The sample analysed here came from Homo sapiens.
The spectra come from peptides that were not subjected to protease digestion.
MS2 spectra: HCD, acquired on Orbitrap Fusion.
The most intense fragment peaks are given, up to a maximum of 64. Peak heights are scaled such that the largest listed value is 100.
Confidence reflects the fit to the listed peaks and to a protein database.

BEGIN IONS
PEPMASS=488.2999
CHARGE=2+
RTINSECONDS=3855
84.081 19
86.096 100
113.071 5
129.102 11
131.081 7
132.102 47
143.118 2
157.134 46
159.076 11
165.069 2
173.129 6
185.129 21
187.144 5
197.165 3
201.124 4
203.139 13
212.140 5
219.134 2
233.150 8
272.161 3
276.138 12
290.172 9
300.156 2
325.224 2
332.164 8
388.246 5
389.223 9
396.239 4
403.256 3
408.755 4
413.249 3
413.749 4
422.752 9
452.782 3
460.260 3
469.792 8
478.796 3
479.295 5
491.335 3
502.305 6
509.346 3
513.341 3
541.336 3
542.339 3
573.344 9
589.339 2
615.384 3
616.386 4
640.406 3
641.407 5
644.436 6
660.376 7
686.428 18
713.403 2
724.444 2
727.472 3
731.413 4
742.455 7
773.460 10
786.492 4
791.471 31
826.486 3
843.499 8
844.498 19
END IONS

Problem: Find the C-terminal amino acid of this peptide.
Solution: L/I (leucine or isoleucine).

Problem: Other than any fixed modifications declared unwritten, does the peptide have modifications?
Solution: Yes. Modification list: oxidation on M3.

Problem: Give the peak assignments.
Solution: [(84.081, "imm K-NH3"), (86.096, "imm L/I"), (131.081, "int(SA-CO)"), (132.102, "y1"), (157.134, "a2"), (159.076, "int(SA)"), (173.129, "int(IS-CO)"), (185.129, "b2"), (201.124, "int(IS)"), (203.139, "y2"), (272.161, "y3-H2O"), (276.138, "int(M[Oxidation]K)"), (290.172, "y3"), (332.164, "b3"), (389.223, "int(IM[Oxidation]K)"), (396.239, "y7 2+"), (403.256, "y4"), (413.749, "b8-H2O 2+"), (422.752, "b8 2+"), (452.782, "y8 2+"), (460.260, "b4"), (479.295, "precursor-H2O 2+"), (502.305, "int(IM[Oxidation]KI)"), (509.346, "b5-CH4SO"), (573.344, "b5"), (644.436, "y6"), (686.428, "b6"), (727.472, "y7-CH4SO"), (773.460, "b7"), (791.471, "y7"), (826.486, "b8-H2O"), (844.498, "b8")]

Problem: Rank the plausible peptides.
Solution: {"AIM[Oxidation]KIISAL": "99%"}

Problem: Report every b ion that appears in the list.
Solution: b2, b3, b4, b5, b6, b7 and b8.

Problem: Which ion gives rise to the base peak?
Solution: The ion imm L/I gives the peak at m/z 86.096; it corresponds to the immonium ion of leucine or isoleucine.